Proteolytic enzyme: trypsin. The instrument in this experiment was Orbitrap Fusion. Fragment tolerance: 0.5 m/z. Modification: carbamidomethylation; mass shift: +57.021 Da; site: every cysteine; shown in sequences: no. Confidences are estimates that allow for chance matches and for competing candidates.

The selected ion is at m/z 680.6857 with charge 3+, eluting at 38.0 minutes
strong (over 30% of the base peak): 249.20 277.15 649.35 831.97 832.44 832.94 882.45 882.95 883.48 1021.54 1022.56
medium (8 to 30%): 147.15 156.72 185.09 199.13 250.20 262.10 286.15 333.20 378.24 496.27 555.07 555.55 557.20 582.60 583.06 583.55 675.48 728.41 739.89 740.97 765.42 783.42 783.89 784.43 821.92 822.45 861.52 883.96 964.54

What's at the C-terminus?
It is lysine (K).

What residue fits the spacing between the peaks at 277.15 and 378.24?
A difference of 101.09 is observed; it matches threonine (T), residue mass 101.05.

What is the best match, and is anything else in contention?
LYTPSLSEKPMAEFLADK, firm, 99%

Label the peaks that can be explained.
y1	147.15
a2	249.20
y2	262.10
b2	277.15
y3	333.20
b3	378.24
y15^3+	555.07
b6	675.48
y13^2+	739.89
y14^2+	783.42
y15^2+	831.97
y16^2+	882.45
y9	1021.54
y9 isotope	1022.56

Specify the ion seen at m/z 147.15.
m/z 147.15 represents y1, namely the last residue (K), charge 1+.

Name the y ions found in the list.
y1, y2, y3, y9, y13, y14, y15 and y16.

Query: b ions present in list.
b2, b3 and b6.

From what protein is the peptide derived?
Putative [LysW]-lysine/[LysW]-ornithine hydrolase (lysK, A9A1L3), residues 22 to 39.